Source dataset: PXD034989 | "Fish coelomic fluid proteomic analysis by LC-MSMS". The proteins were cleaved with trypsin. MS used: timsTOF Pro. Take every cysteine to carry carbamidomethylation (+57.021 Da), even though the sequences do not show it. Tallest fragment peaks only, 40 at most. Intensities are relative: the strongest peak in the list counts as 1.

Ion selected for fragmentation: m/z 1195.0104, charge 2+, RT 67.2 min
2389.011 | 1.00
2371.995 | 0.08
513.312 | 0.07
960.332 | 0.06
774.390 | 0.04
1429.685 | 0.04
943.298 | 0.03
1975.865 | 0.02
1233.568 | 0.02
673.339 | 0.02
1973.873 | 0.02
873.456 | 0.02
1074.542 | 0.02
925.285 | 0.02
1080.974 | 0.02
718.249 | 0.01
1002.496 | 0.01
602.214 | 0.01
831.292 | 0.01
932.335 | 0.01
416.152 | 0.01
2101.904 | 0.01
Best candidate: DNGEWDNEPVCAEVTCPLQR
Assignment confidence: 0.99
Runners-up: n/a
Modifications: only the fixed ones
Backbone bonds with an ion: 10 of 19
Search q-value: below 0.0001
From protein: Complement factor H-like isoform X1 (LOC113064969, A0A6P6M5B8)
Protein positions: 964-983
Observed mass: 2388.006 Da
Order taken from the database: D1-E4, D6-N7, P9-V10, C11-A12, P17-R20
Assignments:
mz,ion
513.312,y4
673.339,y5
774.390,y6
873.456,y7
1002.496,y8
1233.568,y10
1429.685,y12
1973.873,y16
602.214,b5
831.292,b7
960.332,b8
943.298,b8-NH3
932.335,a8
2389.011,precursor
416.152,int. WDN